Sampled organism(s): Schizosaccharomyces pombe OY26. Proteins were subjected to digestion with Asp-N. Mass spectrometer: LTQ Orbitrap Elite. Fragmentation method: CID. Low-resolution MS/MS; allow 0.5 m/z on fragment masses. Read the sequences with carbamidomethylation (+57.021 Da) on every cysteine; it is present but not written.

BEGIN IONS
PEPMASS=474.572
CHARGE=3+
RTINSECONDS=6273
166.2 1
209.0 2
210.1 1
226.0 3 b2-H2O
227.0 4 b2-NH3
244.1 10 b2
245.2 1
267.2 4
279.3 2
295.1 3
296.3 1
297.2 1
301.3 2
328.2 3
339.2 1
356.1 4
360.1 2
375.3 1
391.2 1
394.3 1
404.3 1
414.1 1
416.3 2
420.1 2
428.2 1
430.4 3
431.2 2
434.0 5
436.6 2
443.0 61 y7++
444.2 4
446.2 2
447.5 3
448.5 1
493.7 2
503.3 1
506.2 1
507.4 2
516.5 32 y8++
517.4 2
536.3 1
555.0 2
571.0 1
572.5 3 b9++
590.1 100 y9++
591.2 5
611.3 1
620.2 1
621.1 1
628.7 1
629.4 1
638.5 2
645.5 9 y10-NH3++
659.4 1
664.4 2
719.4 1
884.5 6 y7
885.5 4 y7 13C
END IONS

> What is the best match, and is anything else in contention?
1) DQFFPWKGHLF, probability 0.99